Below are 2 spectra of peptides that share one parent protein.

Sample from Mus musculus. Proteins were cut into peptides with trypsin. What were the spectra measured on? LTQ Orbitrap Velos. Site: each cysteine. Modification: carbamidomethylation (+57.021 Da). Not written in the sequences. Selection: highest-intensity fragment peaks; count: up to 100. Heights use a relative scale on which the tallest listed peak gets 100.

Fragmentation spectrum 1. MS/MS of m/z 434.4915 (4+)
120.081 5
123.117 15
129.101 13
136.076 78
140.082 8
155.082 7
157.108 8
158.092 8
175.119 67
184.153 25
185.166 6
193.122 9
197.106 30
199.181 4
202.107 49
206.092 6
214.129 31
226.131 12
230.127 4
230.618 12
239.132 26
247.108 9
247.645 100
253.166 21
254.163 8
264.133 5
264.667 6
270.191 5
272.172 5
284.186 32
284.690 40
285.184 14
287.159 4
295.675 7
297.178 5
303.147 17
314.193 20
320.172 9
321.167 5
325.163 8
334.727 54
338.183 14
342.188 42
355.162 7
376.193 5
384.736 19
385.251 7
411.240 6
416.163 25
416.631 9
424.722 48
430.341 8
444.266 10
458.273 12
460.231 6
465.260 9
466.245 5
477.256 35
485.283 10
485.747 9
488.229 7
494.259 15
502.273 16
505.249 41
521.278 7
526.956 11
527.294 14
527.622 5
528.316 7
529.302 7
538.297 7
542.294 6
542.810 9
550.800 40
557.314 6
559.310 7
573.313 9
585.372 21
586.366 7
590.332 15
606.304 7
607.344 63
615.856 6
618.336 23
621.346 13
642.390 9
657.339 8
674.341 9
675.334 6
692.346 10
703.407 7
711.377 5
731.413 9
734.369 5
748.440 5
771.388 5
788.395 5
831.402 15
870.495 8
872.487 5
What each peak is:
- 175.119: y1 +R
- 247.645: y3^2 +YR
- 376.193: y5^2 +QE
- 424.722: y6^2 +P
- 559.310: y8^2 +LR
- 615.856: y9^2 +L
- 465.260: y10^3 +Y
- 214.129: b2 +GR
- 342.188: b3 +Q
- 505.249: b4 +Y
- 618.336: b5 +L
- 731.413: b6 +L
- 444.266: b7^2 +R
- 621.346: b10^2 +PQE
- 157.108: y1-H2O
- 158.092: y1-NH3
- 477.256: y3-NH3
- 239.132: y3-NH3^2
- 606.304: y4-NH3
- 831.402: y6-NH3
- 494.259: y7-NH3^2
- 550.800: y8-NH3^2
- 607.344: y9-NH3^2
- 197.106: b2-NH3
- 325.163: b3-NH3
- 488.229: b4-NH3
- 870.495: b7-NH3
- 314.193: a3
- 254.163: internal RP
- 270.191: internal LR
- 320.172: internal YR
- 355.162: internal PQE
- 136.076: imm(Y)
Best candidate: GRQYLLRPQEYRR - firm, 99%

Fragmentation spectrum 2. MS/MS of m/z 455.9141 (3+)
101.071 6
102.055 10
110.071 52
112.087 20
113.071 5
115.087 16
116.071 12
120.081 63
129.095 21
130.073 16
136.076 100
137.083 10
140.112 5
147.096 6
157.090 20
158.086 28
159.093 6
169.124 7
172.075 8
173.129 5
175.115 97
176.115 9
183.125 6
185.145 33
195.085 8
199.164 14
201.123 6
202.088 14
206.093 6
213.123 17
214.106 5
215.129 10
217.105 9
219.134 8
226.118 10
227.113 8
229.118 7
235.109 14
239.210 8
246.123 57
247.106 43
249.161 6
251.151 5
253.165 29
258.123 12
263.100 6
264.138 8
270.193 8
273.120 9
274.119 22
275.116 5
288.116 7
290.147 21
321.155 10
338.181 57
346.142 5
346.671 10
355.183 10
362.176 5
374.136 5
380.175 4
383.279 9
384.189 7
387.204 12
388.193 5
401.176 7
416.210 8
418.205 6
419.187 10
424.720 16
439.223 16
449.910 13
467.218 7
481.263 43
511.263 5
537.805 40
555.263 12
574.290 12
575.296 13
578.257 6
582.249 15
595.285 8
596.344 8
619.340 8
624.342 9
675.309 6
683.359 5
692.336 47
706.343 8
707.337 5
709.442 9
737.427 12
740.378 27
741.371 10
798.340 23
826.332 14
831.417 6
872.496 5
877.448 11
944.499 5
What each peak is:
- 338.181: y2 +YR
- 595.285: y4 +QE
- 692.336: y5 +P
- 346.671: y5^2
- 424.720: y6^2 +R
- 481.263: y7^2 +L
- 537.805: y8^2 +L
- 619.340: y9^2 +Y
- 321.155: y2-NH3
- 578.257: y4-NH3
- 675.309: y5-NH3
- 831.417: y6-NH3
- 416.210: y6-NH3^2
- 944.499: y7-NH3
- 274.119: b2-H2O
- 387.204: b3-H2O
- 101.071: a1
- 449.910: p-H2O^3
- 383.279: internal LLR
- 511.263: internal RPQE
- 102.055: imm(E)
- 112.087: imm(R-NH3)
- 136.076: imm(Y)
Best candidate: QYLLRPQEYR - firm, 99%

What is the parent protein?
Gamma-crystallin C (Crygc, Q61597).

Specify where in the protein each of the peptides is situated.
GRQYLLRPQEYRR (141-153), QYLLRPQEYR (143-152).

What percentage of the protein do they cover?
The covered part amounts to 13 of 174 residues (7%).